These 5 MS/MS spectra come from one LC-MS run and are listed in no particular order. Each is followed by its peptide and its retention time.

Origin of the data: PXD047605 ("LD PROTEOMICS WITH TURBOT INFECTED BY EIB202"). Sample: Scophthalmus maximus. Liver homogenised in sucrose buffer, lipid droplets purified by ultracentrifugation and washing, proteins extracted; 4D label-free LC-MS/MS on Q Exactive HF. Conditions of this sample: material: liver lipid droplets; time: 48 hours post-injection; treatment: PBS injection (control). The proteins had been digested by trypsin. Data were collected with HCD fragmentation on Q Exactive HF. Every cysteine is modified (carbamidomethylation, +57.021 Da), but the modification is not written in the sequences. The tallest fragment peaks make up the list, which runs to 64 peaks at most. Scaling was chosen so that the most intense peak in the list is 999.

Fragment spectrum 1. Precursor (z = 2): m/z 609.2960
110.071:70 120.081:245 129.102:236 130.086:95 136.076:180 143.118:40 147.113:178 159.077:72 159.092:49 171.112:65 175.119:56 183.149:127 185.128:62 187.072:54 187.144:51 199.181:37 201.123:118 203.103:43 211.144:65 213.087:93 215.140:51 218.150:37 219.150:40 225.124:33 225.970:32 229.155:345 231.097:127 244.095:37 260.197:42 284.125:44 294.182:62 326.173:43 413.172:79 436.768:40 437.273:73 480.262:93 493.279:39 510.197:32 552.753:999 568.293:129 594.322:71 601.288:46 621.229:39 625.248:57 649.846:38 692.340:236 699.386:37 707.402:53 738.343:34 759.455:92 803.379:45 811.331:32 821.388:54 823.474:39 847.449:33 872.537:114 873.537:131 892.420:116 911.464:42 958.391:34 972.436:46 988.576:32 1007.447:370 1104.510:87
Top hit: LPN(+0.98)AEPDWFK, probability 0.99
Ion assignments: {"552.753": "y9²⁺", "1007.447": "y8", "120.081": "imm F", "129.102": "y1-H2O", "692.340": "y5", "147.113": "y1", "183.149": "a2", "892.420": "y7", "130.086": "y1-NH3", "480.262": "y3", "213.087": "internal-PN(+0.98)", "1104.510": "y9", "159.077": "internal-N(+0.98)A-CO", "211.144": "b2", "294.182": "y2", "625.248": "internal-PN(+0.98)AEPD", "187.072": "internal-N(+0.98)A", "821.388": "y6", "159.092": "imm W", "803.379": "y6-H2O", "284.125": "internal-PN(+0.98)A", "326.173": "b3"}
Retention time: 47.1 min

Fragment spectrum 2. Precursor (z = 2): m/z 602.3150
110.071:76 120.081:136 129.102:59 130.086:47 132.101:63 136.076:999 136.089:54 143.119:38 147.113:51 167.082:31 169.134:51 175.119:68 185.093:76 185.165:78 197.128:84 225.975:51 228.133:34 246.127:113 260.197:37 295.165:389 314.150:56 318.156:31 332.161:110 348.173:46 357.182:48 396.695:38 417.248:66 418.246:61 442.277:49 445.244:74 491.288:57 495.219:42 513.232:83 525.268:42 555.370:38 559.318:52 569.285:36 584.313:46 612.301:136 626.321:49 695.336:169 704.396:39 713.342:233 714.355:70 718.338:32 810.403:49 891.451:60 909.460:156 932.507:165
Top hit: SPAEGAVTPVYL, probability 0.99
Ion assignments: {"136.076": "imm Y", "295.165": "y2", "713.342": "b8", "695.336": "b8-H2O", "909.460": "b10", "612.301": "b7", "197.128": "internal-PV", "513.232": "b6", "185.093": "b2", "132.101": "y1", "891.451": "b10-H2O", "491.288": "y4", "169.134": "internal-PV-CO", "810.403": "b9", "525.268": "internal-PAEGAV", "495.219": "b6-H2O", "228.133": "a3", "167.082": "b2-H2O"}
Retention time: 52.3 min

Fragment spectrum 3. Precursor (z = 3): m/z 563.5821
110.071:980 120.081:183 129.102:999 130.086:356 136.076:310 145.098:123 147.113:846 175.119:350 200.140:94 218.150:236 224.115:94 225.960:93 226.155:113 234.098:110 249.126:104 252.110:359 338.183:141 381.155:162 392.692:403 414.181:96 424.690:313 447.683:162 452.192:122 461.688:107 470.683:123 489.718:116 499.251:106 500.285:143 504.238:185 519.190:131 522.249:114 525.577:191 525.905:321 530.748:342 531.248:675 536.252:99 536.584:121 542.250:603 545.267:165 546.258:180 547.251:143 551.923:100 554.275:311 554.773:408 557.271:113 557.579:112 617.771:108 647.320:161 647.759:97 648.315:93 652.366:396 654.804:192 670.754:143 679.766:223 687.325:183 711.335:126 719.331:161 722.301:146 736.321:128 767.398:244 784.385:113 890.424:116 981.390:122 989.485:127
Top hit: GGHEAEM(+15.99)GHN(+0.98)YTGIAK, probability 0.98
Ion assignments: {"129.102": "y1-H2O", "110.071": "imm H", "147.113": "y1", "542.250": "precursor-CH4SO³⁺", "554.773": "y10²⁺", "652.366": "y6", "252.110": "b3", "130.086": "y1-NH3", "136.076": "imm Y", "767.398": "y7", "218.150": "y2", "679.766": "b13²⁺", "654.804": "y12²⁺", "687.325": "y13-CH4SO²⁺", "546.258": "y10-NH3²⁺", "381.155": "b4", "719.331": "y13²⁺", "670.754": "b13-H2O²⁺", "519.190": "b10²⁺", "452.192": "b5", "557.579": "precursor-H2O³⁺", "234.098": "b3-H2O", "461.688": "b9²⁺", "200.140": "y2-H2O", "224.115": "a3"}
Retention time: 6.0 min

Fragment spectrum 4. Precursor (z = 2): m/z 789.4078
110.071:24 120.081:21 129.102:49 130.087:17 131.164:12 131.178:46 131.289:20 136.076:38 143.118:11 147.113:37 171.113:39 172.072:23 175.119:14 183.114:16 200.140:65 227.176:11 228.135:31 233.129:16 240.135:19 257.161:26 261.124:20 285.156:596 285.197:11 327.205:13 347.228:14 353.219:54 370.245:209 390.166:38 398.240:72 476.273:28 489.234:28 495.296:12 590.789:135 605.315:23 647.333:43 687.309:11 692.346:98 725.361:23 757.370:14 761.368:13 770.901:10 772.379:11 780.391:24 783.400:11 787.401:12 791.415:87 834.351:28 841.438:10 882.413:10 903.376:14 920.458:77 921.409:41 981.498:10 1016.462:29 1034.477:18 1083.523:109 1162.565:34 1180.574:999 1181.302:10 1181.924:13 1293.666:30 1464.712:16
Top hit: LGNLPYEVSEESIK, probability 0.99
Ion assignments: {"1180.574": "y10", "285.156": "b3", "370.245": "a4", "590.789": "y10²⁺", "1083.523": "y9", "692.346": "y6", "791.415": "y7", "920.458": "y8", "398.240": "b4", "200.140": "internal-NL-CO", "129.102": "y1-H2O", "647.333": "y11²⁺", "171.113": "b2", "390.166": "internal-PYE", "136.076": "imm Y", "147.113": "y1", "1162.565": "y10-H2O", "228.135": "internal-NL", "1293.666": "y11", "489.234": "internal-PYEV", "476.273": "y4", "257.161": "a3", "605.315": "y5", "172.072": "internal-GN", "261.124": "internal-PY", "130.087": "y1-NH3", "233.129": "internal-PY-CO", "1464.712": "y13", "347.228": "y3", "495.296": "b5", "787.401": "b7", "143.118": "a2"}
Retention time: 41.1 min

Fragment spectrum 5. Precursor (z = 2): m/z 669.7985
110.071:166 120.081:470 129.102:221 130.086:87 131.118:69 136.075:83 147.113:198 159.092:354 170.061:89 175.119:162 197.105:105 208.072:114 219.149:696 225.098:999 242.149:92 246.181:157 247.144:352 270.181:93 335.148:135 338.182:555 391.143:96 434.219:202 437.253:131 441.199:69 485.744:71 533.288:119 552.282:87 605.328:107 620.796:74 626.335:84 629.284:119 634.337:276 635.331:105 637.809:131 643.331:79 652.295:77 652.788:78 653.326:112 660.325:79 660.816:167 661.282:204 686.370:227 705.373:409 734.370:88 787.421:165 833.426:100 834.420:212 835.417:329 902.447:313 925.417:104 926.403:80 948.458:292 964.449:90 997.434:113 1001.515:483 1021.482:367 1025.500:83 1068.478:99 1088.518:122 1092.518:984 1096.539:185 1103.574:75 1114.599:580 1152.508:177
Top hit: WGM(+15.99)NEATVVCR, probability 0.99
Ion assignments: {"705.373": "y6", "159.092": "imm W", "948.458": "y8", "634.337": "y5", "834.420": "y7", "661.282": "precursor-NH3²⁺", "434.219": "y3", "1152.508": "y10", "175.119": "y1", "335.148": "y2", "1088.518": "y10-CH4SO", "533.288": "y4", "391.143": "b3"}
Retention time: 17.4 min